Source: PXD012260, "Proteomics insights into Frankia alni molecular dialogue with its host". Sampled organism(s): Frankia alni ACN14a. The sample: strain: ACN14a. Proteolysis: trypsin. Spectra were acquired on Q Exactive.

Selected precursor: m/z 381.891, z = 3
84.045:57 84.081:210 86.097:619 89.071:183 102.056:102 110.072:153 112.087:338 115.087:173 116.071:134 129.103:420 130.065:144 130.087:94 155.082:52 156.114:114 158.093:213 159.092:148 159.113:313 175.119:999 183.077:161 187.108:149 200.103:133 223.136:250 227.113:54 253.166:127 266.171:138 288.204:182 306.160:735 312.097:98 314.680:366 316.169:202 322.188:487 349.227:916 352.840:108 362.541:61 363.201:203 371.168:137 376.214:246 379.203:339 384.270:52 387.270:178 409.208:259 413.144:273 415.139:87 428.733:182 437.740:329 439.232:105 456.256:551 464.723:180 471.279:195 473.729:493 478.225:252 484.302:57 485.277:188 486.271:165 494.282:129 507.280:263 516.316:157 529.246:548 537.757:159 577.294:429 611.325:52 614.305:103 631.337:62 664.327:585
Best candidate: LRSRDEVLR
P(correct): 0.99
Elemental formula: C47H86N18O15 | Calculated monoisotopic mass: 1142.6520 Da | Matched intensity: 34% | Bond coverage: 6 of 8 | Protein match: Methyltransferase (FRAAL4035, Q0RIJ1) | Location: 235-243 | Protein's organism: Frankia alni
Labelled peaks: 175.119 (y1 +R); 288.204 (y2 +L); 387.270 (y3 +V); 516.316 (y4 +E); 631.337 (y5 +D); 316.169 (y5²⁺); 437.740 (y7²⁺ +SR); 314.680 (b5²⁺); 379.203 (b6²⁺ +E); 428.733 (b7²⁺ +V); 485.277 (b8²⁺ +L); 158.093 (y1-NH3); 614.305 (y5-NH3); 507.280 (y8-NH3²⁺); 253.166 (b2-NH3); 611.325 (b5-NH3); 376.214 (precursor-NH3³⁺); 84.045 (imm(E-H2O)); 86.097 (imm(L/I)); 102.056 (imm(E)); 112.087 (imm(R-NH3))